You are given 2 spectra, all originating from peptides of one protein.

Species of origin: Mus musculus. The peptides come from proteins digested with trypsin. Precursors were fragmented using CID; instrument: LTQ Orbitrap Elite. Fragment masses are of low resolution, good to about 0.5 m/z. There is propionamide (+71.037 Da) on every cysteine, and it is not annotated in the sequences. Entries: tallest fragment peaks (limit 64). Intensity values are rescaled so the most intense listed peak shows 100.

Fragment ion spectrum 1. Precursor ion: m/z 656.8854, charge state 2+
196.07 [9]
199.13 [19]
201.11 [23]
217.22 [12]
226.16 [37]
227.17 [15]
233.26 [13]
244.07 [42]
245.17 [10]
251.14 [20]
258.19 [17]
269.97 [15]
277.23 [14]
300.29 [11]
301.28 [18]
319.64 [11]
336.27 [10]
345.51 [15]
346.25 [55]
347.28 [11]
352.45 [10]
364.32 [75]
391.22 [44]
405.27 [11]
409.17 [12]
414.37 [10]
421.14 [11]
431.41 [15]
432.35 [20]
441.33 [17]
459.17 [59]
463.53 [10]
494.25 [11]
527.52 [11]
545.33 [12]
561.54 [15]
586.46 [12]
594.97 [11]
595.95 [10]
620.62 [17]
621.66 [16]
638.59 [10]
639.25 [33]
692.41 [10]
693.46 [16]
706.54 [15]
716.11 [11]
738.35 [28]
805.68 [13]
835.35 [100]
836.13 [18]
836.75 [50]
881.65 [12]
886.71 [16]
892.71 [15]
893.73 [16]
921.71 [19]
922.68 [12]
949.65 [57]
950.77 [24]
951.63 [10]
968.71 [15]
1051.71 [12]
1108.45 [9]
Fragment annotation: 226.16 = y2-H2O; 244.07 = y2; 336.27 = a3; 346.25 = b3-H2O; 364.32 = b3; 432.35 = y4; 545.33 = y5; 692.41 = y6; 805.68 = y7; 881.65 = b8; 892.71 = y8; 949.65 = y9; 950.77 = y9 M+1; 968.71 = b9; 1051.71 = b10-H2O
Putative peptide: LLHGSLFLSTPK
Probability: 99%
Other candidates: nothing close

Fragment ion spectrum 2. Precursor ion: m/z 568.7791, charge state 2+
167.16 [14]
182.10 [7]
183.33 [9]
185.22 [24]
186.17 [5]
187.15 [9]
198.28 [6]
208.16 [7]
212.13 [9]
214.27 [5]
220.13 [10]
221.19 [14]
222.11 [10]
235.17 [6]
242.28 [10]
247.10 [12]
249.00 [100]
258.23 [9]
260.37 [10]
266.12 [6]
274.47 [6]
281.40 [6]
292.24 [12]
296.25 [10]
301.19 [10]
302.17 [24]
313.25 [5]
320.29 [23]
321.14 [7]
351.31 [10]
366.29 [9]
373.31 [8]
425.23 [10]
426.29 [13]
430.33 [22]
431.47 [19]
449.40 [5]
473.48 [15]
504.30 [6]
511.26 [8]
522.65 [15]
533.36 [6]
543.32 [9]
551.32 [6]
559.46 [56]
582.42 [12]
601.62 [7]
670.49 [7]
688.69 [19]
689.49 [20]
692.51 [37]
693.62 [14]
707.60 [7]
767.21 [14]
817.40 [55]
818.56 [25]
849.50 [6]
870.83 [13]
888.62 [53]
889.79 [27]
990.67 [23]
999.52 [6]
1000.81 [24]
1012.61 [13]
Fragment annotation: 221.19 = a2; 242.28 = y2-H2O; 249.00 = b2; 260.37 = y2; 292.24 = a3; 302.17 = b3-H2O; 320.29 = b3; 373.31 = y3; 430.33 = y4; 449.40 = b4; 559.46 = y5; 670.49 = y6-H2O; 688.69 = y6; 689.49 = b6-H2O; 707.60 = b6; 817.40 = y7; 818.56 = y7 M+1; 849.50 = a8; 888.62 = y8; 889.79 = y8 M+1; 990.67 = b9
Putative peptide: M(ox)TAEEEGLLK
Probability: 99%
Other candidates: nothing close

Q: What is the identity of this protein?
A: L-lactate dehydrogenase C chain (Ldhc, P00342).

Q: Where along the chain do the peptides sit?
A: LLHGSLFLSTPK (65-76), MTAEEEGLLK (308-317).

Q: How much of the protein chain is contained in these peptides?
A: Coverage: 22 of 332 residues, 7%.